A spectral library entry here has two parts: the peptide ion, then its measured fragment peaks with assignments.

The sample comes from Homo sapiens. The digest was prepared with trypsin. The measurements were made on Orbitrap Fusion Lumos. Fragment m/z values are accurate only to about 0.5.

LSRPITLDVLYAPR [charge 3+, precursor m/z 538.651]
129.0: 18
136.0: 27 "imm Y"
147.1: 11
158.2: 10
173.0: 10 "a2"
175.0: 17 "y1"
183.1: 19
185.1: 10
187.1: 18
199.2: 15
200.0: 10
201.0: 19 "b2"
215.0: 18
229.1: 22
235.1: 10
255.0: 27 "y2-NH3"
262.0: 10
263.1: 11
272.1: 18 "y2"
277.0: 11
281.0: 25
282.0: 12
283.0: 10
301.0: 10
310.2: 15 "y5 2+"
326.1: 16 "y3-NH3"
327.0: 16
329.0: 10
330.1: 11
343.1: 32 "y3"
344.2: 10
357.0: 12 "b3"
368.0: 12
411.0: 13
412.1: 11
419.1: 10
423.1: 11
425.1: 12
426.1: 11
448.7: 19 "b8 2+"
458.4: 11
461.1: 10
505.2: 12
506.2: 100 "y4"
507.2: 32 "y4 isotope"
511.1: 16
521.1: 16
556.5: 12
567.2: 15 "b5"
619.2: 61 "y5"
620.2: 14 "y5 isotope"
621.3: 11
650.2: 14
651.2: 11
668.2: 22 "b6"
718.2: 18 "y6"
748.3: 11
783.2: 11
833.3: 12 "y7"
834.4: 10
896.4: 92 "b8"
897.4: 44 "b8 isotope"
898.3: 16
995.4: 17 "b9"
Reliability: 99%